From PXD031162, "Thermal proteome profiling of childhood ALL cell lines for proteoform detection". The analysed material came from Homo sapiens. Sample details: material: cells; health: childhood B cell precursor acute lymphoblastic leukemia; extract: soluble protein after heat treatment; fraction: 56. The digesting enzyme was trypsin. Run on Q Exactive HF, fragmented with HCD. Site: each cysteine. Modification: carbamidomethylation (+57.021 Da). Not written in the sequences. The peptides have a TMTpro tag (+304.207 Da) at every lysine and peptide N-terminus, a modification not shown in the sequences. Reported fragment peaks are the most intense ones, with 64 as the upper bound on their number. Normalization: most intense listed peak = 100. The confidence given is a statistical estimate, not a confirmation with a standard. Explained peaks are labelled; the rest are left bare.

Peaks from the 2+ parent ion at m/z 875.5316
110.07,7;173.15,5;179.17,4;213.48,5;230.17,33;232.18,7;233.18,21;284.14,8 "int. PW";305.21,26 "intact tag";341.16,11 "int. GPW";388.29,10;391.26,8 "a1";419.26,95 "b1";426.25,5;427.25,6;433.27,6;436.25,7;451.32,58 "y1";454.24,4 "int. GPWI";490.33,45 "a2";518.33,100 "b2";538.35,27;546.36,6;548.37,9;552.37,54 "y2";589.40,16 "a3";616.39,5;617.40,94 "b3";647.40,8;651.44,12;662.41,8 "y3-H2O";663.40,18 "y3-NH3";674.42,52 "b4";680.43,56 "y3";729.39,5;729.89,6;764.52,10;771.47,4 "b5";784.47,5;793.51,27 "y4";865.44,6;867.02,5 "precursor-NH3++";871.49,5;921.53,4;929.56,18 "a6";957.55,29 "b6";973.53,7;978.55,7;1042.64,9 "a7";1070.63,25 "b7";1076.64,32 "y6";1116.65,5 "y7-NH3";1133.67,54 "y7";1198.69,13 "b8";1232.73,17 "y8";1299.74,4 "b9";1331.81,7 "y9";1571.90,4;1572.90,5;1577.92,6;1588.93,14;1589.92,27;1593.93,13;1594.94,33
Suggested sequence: NVVGPWIQTK - 99%
PTMs: only the fixed ones
Elemental formula: C69[13C]14H134N16[15N]4O20
Theoretical neutral mass: 1749.0434 Da
Source protein: Alpha-actinin-4 (ACTN4, O43707)
Position in protein: 659-668
Organism: Homo sapiens
Observed mass: 1749.049 Da
Termini: one end was not made by the enzyme